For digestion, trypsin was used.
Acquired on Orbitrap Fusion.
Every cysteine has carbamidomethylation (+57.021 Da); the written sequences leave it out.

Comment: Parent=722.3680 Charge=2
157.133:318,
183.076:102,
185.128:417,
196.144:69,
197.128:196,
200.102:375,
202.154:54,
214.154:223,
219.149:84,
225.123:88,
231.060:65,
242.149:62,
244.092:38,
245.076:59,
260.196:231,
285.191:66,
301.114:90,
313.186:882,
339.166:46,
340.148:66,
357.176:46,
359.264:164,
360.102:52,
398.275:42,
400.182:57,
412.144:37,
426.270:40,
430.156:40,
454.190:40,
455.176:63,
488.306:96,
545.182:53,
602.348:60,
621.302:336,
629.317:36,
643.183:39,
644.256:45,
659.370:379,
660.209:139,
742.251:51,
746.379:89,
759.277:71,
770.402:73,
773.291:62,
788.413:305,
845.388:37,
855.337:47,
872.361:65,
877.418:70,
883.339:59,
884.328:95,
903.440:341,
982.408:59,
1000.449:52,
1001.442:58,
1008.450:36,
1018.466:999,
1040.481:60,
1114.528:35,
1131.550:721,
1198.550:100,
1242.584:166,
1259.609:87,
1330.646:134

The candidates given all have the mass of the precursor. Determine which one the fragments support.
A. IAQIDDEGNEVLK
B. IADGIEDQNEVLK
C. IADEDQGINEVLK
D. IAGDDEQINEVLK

Candidate A. Number of matched b and y ions: 14 for A, 8 for B, 7 for C and 9 for D.

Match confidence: near certain, 99%
Annotation: 260.196 is y(2); 359.264 is y(3); 488.306 is y(4); 602.348 is y(5); 659.370 is y(6); 788.413 is y(7); 903.440 is y(8); 1018.466 is y(9); 1131.550 is y(10); 1259.609 is y(11); 1330.646 is y(12); 185.128 is b(2); 313.186 is b(3); 426.270 is b(4); 770.402 is y(7)-H2O; 1000.449 is y(9)-H2O; 1001.442 is y(9)-NH3; 1114.528 is y(10)-NH3; 1242.584 is y(11)-NH3; 621.302 is y(11)-H2O++; 157.133 is a(2); 285.191 is a(3); 398.275 is a(4); 200.102 is int AQ; 214.154 is int QI-CO; 231.060 is int DD; 242.149 is int QI; 244.092 is int NE; 245.076 is int DE; 301.114 is int EGN; 357.176 is int QID; 360.102 is int DDE; 400.182 is int GNEV; 430.156 is int EGNE
Probable second peptide in the scan: FVGTYMGSAEVQR [z=2] - 746.379 is y(7); 877.418 is y(8); 1040.481 is y(9); 1198.550 is y(11)